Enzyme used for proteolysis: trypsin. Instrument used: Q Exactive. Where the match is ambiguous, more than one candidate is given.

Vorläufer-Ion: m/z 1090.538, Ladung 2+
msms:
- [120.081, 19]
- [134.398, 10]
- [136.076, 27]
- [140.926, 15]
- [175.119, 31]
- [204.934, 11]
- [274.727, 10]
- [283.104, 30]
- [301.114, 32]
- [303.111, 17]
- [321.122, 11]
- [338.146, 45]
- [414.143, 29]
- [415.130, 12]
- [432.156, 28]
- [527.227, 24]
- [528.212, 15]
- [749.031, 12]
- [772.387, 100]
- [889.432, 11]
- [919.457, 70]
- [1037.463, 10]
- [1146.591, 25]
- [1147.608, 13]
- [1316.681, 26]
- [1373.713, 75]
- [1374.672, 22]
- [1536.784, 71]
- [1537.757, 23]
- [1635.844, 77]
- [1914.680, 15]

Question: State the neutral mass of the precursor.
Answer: It comes to 2179.061 Da, via (m/z − 1.00728) × 2.

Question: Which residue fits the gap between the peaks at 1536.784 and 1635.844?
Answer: The spacing comes out at 99.060. That corresponds to valine (V), residue mass 99.068.

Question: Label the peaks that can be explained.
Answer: y1 at 175.119 | y6 at 772.387 | y7 at 919.457 | y9 at 1146.591 | y11 at 1316.681 | y12 at 1373.713 | y13 at 1536.784 | y14 at 1635.844 | b3 at 301.114 | b4 at 432.156 | b3-H2O at 283.104 | b4-H2O at 414.143 | b4-NH3 at 415.130 | b5-H2O at 527.227 | b5-NH3 at 528.212 | int(NGM) at 303.111 | immonium F at 120.081 | immonium Y at 136.076

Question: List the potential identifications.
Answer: ENGMIVYGGLNIFPEEIER
Reliability: near certain, 99%

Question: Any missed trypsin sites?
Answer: Count: 0.